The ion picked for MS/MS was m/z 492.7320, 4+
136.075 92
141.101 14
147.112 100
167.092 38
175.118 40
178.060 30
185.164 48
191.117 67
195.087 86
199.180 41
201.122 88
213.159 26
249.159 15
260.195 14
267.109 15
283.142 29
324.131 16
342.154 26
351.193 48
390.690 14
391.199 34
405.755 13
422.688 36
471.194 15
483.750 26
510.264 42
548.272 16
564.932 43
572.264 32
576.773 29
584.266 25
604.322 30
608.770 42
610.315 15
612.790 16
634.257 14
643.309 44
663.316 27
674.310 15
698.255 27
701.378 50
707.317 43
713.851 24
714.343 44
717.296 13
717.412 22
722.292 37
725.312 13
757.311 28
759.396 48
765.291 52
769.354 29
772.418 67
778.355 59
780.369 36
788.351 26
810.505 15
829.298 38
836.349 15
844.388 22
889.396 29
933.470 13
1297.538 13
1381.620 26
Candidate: AFGHETTEEDRYNTGIK 99%
Theoretical neutral mass: 1966.9021 Da | Bonds covered: 9 of 16 | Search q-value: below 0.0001 | Protein match: ABCB10 (MEDL_57442, A0A8S3UIP7) | Residues: 235-251 | Protein's organism: Mytilus edulis | Observed mass: 1966.899 Da | Order not shown by the fragments: A1-G3, D10-G15
Peaks accounted for:
mz,ion
147.11,y1
136.08,immonium Y
201.12,y4-NH3^2
191.12,a2
778.36,y13^2
564.93,y14^3
769.35,y13-H2O^2
663.32,y11^2
483.75,y8^2
342.15,int(FGH)
713.85,y12^2
324.13,int(GHE)
612.79,y10^2
548.27,y9^2
471.19,int(FGHE)
260.20,y2

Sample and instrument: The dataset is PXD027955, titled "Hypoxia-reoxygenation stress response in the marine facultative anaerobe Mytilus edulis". This sample is of Mytilus edulis origin. Protease for the digest: trypsin. Which instrument? Q Exactive.